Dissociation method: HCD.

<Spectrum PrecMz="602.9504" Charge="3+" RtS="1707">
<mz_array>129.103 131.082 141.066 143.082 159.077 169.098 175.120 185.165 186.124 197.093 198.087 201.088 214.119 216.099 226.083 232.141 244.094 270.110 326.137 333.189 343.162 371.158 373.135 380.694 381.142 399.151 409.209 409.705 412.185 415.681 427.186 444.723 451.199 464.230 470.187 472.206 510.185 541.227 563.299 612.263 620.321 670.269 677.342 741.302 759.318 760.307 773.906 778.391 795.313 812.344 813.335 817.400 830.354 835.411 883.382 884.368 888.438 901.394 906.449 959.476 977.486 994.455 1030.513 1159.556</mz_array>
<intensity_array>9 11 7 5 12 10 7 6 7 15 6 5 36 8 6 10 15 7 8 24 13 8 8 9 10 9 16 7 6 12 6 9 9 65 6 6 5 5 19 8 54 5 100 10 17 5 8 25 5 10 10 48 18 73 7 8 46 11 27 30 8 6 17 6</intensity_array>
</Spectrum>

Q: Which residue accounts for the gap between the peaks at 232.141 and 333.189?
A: Delta = 101.048; match: threonine (T) (residue mass 101.048).

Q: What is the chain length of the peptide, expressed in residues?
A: Residues: 19.

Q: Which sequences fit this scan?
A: VNEEGTEAAAGTGGVMTGR - very strong

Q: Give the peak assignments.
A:
* 131.082 = internal GT-CO
* 141.066 = internal GT-H2O
* 143.082 = internal AA
* 159.077 = internal GT
* 175.120 = y1
* 186.124 = a2
* 197.093 = b2-NH3
* 198.087 = internal GTG-H2O
* 201.088 = internal EA
* 214.119 = b2
* 216.099 = internal GTG
* 226.083 = internal NE-H2O
* 232.141 = y2
* 244.094 = internal NE
* 326.137 = b3-NH3
* 333.189 = y3
* 343.162 = b3
* 373.135 = internal NEE
* 380.694 = y8-H2O^2
* 444.723 = y10-H2O^2
* 464.230 = y4
* 472.206 = b4
* 563.299 = y5
* 612.263 = b6-H2O
* 620.321 = y6
* 677.342 = y7
* 741.302 = b7-H2O
* 759.318 = b7
* 778.391 = y8
* 812.344 = b8-H2O
* 813.335 = b8-NH3
* 817.400 = y9-H2O
* 830.354 = b8
* 835.411 = y9
* 883.382 = b9-H2O
* 884.368 = b9-NH3
* 888.438 = y10-H2O
* 901.394 = b9
* 906.449 = y10
* 959.476 = y11-H2O
* 977.486 = y11
* 1030.513 = y12-H2O
* 1159.556 = y13-H2O

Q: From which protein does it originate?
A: Plasminogen activator inhibitor 2 (SERPINB2, P05120), residues 362 to 380.

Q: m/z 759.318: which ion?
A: Ion: b7. m/z: 759.318. Corresponds to the first 7 residues (VNEEGTE), charge 1+.

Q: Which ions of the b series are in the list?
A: b2, b3, b4, b7, b8 and b9.